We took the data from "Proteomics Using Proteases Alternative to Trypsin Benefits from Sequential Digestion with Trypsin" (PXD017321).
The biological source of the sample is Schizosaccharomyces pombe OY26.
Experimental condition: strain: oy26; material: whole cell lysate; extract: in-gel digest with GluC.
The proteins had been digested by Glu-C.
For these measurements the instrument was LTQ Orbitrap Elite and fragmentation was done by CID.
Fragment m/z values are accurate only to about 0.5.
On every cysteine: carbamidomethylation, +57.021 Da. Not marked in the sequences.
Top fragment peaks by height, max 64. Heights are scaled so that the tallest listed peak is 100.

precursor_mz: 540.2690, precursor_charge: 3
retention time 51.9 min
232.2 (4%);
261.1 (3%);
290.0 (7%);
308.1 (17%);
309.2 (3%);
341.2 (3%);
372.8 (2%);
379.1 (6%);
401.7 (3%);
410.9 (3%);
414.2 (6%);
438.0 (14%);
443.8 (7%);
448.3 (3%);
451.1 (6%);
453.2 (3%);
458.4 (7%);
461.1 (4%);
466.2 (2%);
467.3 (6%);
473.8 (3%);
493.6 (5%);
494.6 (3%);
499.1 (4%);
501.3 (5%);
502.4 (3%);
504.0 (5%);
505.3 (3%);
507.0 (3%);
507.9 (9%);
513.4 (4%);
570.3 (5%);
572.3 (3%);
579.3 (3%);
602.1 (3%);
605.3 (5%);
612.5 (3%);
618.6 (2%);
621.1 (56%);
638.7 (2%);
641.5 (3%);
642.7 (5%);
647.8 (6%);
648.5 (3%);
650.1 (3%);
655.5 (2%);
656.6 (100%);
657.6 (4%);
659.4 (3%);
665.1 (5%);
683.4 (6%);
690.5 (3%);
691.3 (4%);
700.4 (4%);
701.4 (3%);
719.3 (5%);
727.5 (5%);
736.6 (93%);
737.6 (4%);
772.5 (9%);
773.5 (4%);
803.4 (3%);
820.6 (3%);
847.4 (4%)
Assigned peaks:
* 308.1 = y2
* 341.2 = b3
* 379.1 = y3
* 438.0 = b12³⁺
* 507.9 = b9²⁺
* 572.3 = b5
* 605.3 = y5
* 621.1 = b11²⁺
* 656.6 = b12²⁺
* 659.4 = b6
* 719.3 = y6
* 736.6 = b13²⁺
* 772.5 = b7
* 773.5 = b7 isotope
* 847.4 = y7
Ranked matches:
1) KVLACSIKNPEACE | 99%
Formula: C67H115N19O23S2; Intensity explained: 64%; Backbone bonds with an ion: 9 of 13; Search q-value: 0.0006; From protein: Ribonucleoside-diphosphate reductase large chain (cdc22, P36602); Protein's organism: Schizosaccharomyces pombe; Measured neutral mass: 1617.785 Da